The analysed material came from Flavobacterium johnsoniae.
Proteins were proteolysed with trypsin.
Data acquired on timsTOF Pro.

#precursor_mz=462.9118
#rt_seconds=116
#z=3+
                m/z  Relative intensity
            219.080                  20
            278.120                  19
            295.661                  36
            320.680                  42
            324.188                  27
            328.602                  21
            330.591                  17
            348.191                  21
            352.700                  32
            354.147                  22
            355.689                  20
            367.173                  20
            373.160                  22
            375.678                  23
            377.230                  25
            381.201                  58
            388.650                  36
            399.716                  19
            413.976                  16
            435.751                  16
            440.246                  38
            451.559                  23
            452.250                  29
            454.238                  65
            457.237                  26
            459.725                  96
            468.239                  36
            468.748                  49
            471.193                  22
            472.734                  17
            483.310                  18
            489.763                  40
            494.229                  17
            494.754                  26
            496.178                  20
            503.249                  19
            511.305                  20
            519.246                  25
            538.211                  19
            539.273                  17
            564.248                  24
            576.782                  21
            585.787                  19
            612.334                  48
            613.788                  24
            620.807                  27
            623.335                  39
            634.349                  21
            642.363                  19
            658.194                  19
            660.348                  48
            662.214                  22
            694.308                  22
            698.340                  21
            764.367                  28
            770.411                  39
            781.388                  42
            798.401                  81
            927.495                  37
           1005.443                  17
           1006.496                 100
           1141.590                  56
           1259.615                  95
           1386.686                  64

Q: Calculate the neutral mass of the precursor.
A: Neutral mass: 1385.714 Da; formula: (m/z − 1.00728) × 3.

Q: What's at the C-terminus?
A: That is lysine (K).

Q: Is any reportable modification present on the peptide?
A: No reportable modification.

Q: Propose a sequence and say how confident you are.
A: KRPEESAHAYAK [98%]

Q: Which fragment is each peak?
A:
  1006.496 b9+
  459.725 b8-NH3++
  798.401 b7+
  660.348 y6+
  781.388 b7-NH3+
  320.680 b5++
  468.239 b8++
  452.250 y4+
  620.807 b11++
  457.237 parent-NH3+++
  494.754 b9-H2O++
  576.782 b10-NH3++
  367.173 internal SAHA
  511.305 b4+
  399.716 b7++
  494.229 y9-H2O++